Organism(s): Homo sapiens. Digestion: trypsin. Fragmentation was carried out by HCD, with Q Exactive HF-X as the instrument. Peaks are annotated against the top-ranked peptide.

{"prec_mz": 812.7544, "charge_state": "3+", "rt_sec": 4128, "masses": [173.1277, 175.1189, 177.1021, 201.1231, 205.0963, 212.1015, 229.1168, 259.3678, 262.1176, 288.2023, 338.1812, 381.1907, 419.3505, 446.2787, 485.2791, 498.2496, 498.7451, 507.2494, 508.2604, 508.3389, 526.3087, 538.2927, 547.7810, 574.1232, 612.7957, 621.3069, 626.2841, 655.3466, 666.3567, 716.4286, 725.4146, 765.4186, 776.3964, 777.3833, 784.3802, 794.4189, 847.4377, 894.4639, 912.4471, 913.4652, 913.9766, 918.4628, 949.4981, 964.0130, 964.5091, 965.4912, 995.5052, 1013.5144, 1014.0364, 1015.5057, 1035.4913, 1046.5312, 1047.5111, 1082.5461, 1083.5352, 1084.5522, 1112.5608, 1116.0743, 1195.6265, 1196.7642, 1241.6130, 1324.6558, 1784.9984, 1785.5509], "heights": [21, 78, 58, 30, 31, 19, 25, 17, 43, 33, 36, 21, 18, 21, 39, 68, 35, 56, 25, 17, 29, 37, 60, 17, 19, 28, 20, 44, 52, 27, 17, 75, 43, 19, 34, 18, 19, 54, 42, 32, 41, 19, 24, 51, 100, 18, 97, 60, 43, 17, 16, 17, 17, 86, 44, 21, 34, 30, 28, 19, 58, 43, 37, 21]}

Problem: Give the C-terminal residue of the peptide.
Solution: R, arginine.

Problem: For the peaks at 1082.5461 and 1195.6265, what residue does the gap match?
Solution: It works out to 113.0804, which fits leucine or isoleucine (L/I) (residue mass 113.0841).

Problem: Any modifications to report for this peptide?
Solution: None.

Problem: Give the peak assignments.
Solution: 173.13 internal TV-28, 175.12 y1, 201.12 internal TV, 229.12 internal VE, 338.18 y2, 498.25 b8-18^2, 498.75 b8-17^2, 507.25 b8^2, 526.31 b4, 538.29 y4, 547.78 b9-18^2, 612.80 b10-17^2, 621.31 b10^2, 655.35 b5, 666.36 y5, 765.42 y6, 784.38 b6, 894.46 y7, 912.45 b7, 995.51 y8, 1013.51 b8, 1082.55 y9, 1112.56 b9, 1195.63 y10, 1241.61 b10, 1324.66 y11

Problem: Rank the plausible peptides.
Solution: RQQLEEQTVELSTEVQSLYR, very likely, 90%

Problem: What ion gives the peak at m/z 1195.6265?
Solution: m/z 1195.6265 is assigned as y10, that is, the last 10 residues (LSTEVQSLYR), charge 1+.

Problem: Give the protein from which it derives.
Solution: DNA repair protein RAD50 (RAD50, Q92878), residues 884 to 903.

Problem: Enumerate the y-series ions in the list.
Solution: y1, y2, y4, y5, y6, y7, y8, y9, y10 and y11.

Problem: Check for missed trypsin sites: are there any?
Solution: 1; cleavage was missed after R1.